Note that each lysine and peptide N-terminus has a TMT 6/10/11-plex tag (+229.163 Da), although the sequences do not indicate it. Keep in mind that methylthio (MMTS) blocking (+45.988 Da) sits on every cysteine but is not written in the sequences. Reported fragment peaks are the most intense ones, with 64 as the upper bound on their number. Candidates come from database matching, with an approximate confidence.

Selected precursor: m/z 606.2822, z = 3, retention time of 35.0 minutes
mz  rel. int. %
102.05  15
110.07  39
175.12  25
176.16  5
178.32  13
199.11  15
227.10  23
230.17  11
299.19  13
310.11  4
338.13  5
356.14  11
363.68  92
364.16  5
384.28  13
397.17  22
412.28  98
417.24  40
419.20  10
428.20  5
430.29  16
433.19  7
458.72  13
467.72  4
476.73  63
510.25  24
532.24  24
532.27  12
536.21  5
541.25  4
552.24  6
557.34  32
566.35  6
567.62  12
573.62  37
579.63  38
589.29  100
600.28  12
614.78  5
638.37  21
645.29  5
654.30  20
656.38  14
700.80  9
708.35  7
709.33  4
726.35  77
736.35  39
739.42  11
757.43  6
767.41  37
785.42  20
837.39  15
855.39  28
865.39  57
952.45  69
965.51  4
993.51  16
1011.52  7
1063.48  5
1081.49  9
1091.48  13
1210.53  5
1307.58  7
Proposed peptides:
#1 S(+79.97)IPEEPEHGDLER (prob. 0.99)
PTMs: phosphorylation on S1
Chemical formula: C71[13C]4H119N19[15N]O30P
Calculated mass: 1815.8243 Da
Precursor error: +0.3 ppm
Share of listed intensity explained: 83%
Bonds covered: 11 of 12
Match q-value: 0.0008
Organism: Mus musculus
Termini: one end was not made by the enzyme
Fragment matches:
  589.29 y5
  412.28 b2-98
  363.68 y6^2
  726.35 y6
  952.45 y8
  476.73 y8^2
  865.39 b5
  417.24 y3
  736.35 b4
  110.07 immonium H
  573.62 p-98^3
  767.41 b5-98
  855.39 y7
  175.12 y1
  510.25 b2
  532.24 y9-18^2
  227.10 internal PE
  397.17 b1
  638.37 b4-98
  654.30 y11^2
  993.51 b7-98
  837.39 y7-18
  102.05 immonium E
  199.11 internal PE-28
  1091.48 b7
  600.28 p-18^3
  532.27 y4
  230.17 whole tag
  356.14 internal PEE
  419.20 y7-18^2
  1081.49 y9
  700.80 b10^2
  1307.58 y11
  708.35 a4
  364.16 internal PEH
  428.20 y7^2
  536.21 internal PEHGD
  1063.48 y9-18
  1210.53 y10
  645.29 y11-18^2
  338.13 internal PEE-18
  614.78 b8^2
  709.33 y6-17
  310.11 internal HGD
  541.25 y9^2
  467.72 y8-18^2

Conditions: Sample species: Mus musculus. Experimental condition: strain: C57BL/6J; material: quadriceps muscle; extract: TiO2 phosphopeptide enrichment (acetyl-lysine flow-through); sex: female; mixed groups: young, aged, aged + Corylin, pooled reference. The proteins had been digested by trypsin. Run on Orbitrap Fusion Lumos.